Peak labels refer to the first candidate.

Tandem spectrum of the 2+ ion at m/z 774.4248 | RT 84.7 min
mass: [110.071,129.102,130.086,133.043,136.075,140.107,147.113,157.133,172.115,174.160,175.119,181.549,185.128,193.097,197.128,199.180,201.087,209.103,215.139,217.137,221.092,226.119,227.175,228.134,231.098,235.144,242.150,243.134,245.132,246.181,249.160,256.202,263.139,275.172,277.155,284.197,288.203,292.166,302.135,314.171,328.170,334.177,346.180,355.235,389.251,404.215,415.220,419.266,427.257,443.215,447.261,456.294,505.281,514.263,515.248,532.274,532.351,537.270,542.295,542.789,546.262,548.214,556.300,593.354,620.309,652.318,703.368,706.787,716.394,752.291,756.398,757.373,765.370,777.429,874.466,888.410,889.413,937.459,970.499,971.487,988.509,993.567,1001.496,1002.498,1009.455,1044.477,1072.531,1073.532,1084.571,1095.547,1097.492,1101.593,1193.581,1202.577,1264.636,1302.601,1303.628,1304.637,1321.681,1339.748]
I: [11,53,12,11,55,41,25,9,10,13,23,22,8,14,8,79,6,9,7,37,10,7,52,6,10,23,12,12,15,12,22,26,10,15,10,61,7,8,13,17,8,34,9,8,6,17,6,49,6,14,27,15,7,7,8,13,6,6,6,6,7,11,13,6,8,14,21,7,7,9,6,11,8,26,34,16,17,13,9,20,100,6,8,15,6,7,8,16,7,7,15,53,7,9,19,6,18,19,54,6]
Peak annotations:
y9: 988.509
a2: 199.180
b3: 284.197
imm. Y: 136.075
y12: 1321.681
y10: 1101.593
y1-18: 129.102
b2: 227.175
a4: 419.266
int(LGY): 334.177
y8: 874.466
b4: 447.261
a3: 256.202
y1: 147.113
int(YI-28): 249.160
y9-17: 971.487
y4: 404.215
y3: 275.172
int(GY-28): 193.097
y5: 532.274
int(GK[+56.0262]): 242.150
y1-17: 130.086
int(YI): 277.155
int(GY): 221.092
y9-18: 970.499
y5-17: 515.248
y10-17: 1084.571
y6: 716.394
y5-18: 514.263
y10-17(2+): 542.789
y10-18(2+): 542.295
int(IN): 228.134
Peptide matches:
  ILGYINTGK[+56.0262]QEGAK | 0.90
PTMs: propionylation on K9
Elemental formula: C69H114N18O22
Calculated mass: 1546.8355 Da
Mass error: -0.3 ppm
Cleavages seen: 10 of 13
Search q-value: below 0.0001
Protein: Aldehyde dehydrogenase, mitochondrial (ALDH2, P05091)
Position in protein: 370-383
Precursor neutral mass: 1546.835 Da

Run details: Species in the dataset: Escherichia coli and Homo sapiens. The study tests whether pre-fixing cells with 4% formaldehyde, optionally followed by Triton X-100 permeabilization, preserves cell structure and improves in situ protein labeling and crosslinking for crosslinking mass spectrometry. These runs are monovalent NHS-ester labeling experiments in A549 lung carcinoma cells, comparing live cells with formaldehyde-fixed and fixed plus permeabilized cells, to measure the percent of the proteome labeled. Proteolytic enzyme: trypsin. MS2 spectra: HCD, acquired on Orbitrap Eclipse.